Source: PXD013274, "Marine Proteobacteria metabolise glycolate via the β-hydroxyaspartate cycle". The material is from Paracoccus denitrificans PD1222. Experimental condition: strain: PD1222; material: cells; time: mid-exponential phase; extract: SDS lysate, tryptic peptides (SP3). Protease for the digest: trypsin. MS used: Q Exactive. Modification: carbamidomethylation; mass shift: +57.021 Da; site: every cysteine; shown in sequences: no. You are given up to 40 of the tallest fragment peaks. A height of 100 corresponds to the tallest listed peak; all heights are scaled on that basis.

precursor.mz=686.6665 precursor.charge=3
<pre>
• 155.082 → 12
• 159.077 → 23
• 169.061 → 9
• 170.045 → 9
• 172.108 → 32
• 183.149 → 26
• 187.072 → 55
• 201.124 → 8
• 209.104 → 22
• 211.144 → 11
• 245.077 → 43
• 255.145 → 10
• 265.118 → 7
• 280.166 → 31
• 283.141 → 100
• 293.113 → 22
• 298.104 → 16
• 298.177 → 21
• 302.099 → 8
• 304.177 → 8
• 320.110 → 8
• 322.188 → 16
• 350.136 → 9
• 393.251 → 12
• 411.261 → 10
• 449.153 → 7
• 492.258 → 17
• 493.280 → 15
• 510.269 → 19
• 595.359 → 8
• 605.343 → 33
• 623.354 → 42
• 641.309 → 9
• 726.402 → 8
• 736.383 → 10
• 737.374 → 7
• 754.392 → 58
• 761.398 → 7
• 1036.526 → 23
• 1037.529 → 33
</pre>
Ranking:
#1 HAISTIMPGQPISLYEGED (prob. 90%)
Mods: none; Elemental formula: C90H140N22O31S; Monoisotopic mass: 2056.9776 Da; Explained intensity: 63%; Bond coverage: 8 of 18; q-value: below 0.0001; Protein match: RNA-binding protein Hfq (hfq, A1B9J4)
Assignments: 320.110 -> y3 +GED | 449.153 -> y4 +E | 209.104 -> b2 +HA | 322.188 -> b3 +I | 510.269 -> b5 +ST | 623.354 -> b6 +I | 754.392 -> b7 +M | 1036.526 -> b10 +PGQ | 245.077 -> y2-H2O | 302.099 -> y3-H2O | 304.177 -> b3-H2O | 492.258 -> b5-H2O | 605.343 -> b6-H2O | 736.383 -> b7-H2O | 595.359 -> a6 | 726.402 -> a7 | 280.166 -> int PIS-H2O | 283.141 -> int PGQ | 298.177 -> int PIS | 350.136 -> int YEG | 411.261 -> int PISL | 493.280 -> int PGQPI